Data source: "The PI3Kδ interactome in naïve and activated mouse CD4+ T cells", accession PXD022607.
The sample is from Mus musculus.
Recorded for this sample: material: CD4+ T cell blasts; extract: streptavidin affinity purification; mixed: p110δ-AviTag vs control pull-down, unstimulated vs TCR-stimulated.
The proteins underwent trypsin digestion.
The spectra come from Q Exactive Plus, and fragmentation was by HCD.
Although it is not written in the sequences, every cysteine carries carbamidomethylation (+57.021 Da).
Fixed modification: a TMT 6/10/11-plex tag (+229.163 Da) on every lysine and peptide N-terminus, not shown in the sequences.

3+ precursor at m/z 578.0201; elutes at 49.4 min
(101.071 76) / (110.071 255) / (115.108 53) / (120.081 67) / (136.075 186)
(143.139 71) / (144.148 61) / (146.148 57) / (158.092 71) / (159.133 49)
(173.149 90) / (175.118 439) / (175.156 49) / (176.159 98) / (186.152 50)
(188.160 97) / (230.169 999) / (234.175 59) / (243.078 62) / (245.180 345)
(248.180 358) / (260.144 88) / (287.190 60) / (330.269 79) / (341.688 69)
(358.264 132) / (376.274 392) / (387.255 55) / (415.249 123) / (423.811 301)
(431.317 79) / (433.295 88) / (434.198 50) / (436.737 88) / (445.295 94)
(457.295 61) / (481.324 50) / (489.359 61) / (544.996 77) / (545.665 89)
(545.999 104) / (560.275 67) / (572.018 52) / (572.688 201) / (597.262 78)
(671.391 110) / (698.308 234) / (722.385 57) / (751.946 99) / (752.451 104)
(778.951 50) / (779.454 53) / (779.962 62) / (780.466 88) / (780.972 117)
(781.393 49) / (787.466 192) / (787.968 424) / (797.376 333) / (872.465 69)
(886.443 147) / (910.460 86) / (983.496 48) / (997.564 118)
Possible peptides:
1. GQLNEDKLK, probability 99%
PTMs: only the fixed ones | Molecular formula: C68[13C]12H137N16[15N]3O22 | Share of listed intensity explained: 33% | Cleavages seen: 6 of 8 | Measured neutral mass: 1731.038 Da
Ion assignments:
(101.071 76) <Q immonium> / (110.071 255) <?> / (115.108 53) <?> / (120.081 67) <?> / (136.075 186) <?>
(143.139 71) <?> / (144.148 61) <?> / (146.148 57) <?> / (158.092 71) <?> / (159.133 49) <?>
(173.149 90) <?> / (175.118 439) <?> / (175.156 49) <?> / (176.159 98) <?> / (186.152 50) <?>
(188.160 97) <?> / (230.169 999) <cleaved tag> / (234.175 59) <?> / (243.078 62) <?> / (245.180 345) <y2(2+)>
(248.180 358) <?> / (260.144 88) <?> / (287.190 60) <b1> / (330.269 79) <?> / (341.688 69) <?>
(358.264 132) <y1-H2O> / (376.274 392) <y1> / (387.255 55) <a2> / (415.249 123) <b2> / (423.811 301) <y3(2+)>
(431.317 79) <?> / (433.295 88) <?> / (434.198 50) <?> / (436.737 88) <?> / (445.295 94) <?>
(457.295 61) <?> / (481.324 50) <y4(2+)> / (489.359 61) <y2> / (544.996 77) <?> / (545.665 89) <?>
(545.999 104) <?> / (560.275 67) <?> / (572.018 52) <p-H2O(3+)> / (572.688 201) <?> / (597.262 78) <?>
(671.391 110) <?> / (698.308 234) <?> / (722.385 57) <?> / (751.946 99) <?> / (752.451 104) <?>
(778.951 50) <?> / (779.454 53) <?> / (779.962 62) <?> / (780.466 88) <?> / (780.972 117) <?>
(781.393 49) <?> / (787.466 192) <?> / (787.968 424) <?> / (797.376 333) <?> / (872.465 69) <?>
(886.443 147) <b6> / (910.460 86) <?> / (983.496 48) <?> / (997.564 118) <?>